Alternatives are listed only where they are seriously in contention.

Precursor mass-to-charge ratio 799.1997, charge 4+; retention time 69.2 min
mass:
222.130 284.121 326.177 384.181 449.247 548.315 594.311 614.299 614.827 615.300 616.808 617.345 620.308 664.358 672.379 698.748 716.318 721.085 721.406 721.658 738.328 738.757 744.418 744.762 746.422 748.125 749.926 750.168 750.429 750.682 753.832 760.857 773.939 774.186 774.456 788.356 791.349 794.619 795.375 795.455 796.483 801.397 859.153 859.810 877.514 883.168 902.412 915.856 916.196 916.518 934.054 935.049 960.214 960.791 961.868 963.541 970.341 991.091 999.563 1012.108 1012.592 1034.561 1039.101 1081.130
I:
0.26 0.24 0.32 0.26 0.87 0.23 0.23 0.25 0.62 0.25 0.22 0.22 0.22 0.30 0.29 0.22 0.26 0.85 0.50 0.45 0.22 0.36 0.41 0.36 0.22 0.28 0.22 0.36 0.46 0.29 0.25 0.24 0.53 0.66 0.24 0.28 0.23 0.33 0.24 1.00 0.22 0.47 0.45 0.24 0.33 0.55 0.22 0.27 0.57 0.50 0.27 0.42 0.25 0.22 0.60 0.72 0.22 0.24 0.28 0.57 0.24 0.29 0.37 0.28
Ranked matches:
1. TPIHVAISSQHGVIIQLLVSHPDIHLNVR [0.90]
Mods: none
Elemental formula: C144H237N43O39
Monoisotopic mass: 3192.7884 Da
Mass error: -5.8 ppm
Bonds covered: 13 of 28
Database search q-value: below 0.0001
Protein match: Rabankyrin-5 (ANKFY1, Q9P2R3)
Position in protein: 805-833
Neutral mass: 3192.770 Da
Matched peaks:
mz,ion
449.247,b4
548.315,b5
594.311,y10 2+
614.827,b12 2+
664.358,b13 2+
698.748,b20 3+
721.406,y26 4+
721.658,y26 4+ M+1
744.418,b21 3+
773.939,y28 4+
774.186,y28 4+ M+1
859.153,y23 3+
877.514,y15 2+
915.856,y25 3+
916.196,y25 3+ M+1
934.054,y16 2+
963.541,y8
1012.108,y18 2+
1034.561,b10
1039.101,b20-NH3 2+

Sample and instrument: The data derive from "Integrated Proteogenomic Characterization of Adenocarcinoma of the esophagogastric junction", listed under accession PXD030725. The sample was taken from Homo sapiens. Experimental condition: material: esophagogastric junction tissue. Protein cleavage by trypsin. The peptides were measured on autoflex.